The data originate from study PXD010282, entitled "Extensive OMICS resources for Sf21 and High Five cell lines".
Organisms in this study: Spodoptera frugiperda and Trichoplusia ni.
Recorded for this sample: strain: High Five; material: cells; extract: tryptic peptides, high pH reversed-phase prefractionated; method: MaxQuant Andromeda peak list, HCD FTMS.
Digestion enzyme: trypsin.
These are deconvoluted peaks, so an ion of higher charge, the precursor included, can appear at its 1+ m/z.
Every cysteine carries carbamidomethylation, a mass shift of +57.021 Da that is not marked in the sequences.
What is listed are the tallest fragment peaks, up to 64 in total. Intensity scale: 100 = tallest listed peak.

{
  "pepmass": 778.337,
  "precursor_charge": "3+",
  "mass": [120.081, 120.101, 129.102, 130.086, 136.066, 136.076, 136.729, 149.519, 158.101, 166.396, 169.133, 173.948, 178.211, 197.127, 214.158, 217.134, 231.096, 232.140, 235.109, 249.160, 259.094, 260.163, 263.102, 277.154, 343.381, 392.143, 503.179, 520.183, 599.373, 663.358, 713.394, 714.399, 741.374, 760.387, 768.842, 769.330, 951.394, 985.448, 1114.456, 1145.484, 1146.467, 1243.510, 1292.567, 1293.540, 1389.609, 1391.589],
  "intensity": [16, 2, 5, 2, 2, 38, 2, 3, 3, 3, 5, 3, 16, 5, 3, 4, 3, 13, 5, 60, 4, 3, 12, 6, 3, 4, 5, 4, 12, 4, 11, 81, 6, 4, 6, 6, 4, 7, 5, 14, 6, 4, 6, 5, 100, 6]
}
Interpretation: YIEEFDFPFCDESSKYEK (0.90)
PTMs: only the fixed ones | Molecular formula: C107H145N21O36S | Share of listed intensity explained: 55% | Bond coverage: 7 of 17 | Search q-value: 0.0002 | Source protein: Cyclin-dependent kinase 9 (LOC113505617, A0A7E5WUI6) | Observed mass: 2331.989 Da | Residues the ladder does not order: Y1-I2, E3-D6, D11-E12, S13-K18
Fragment ions: imm F at 120.081 | y1-H2O at 129.102 | y1-NH3 at 130.086 | imm Y at 136.076 | int(FD-CO) at 235.109 | a2 at 249.160 | int(EE) at 259.094 | int(FD) at 263.102 | b2 at 277.154 | y6 at 741.374 | y12²⁺ at 768.842 | y8 at 985.448 | y9 at 1145.484 | y10 at 1292.567 | y11 at 1389.609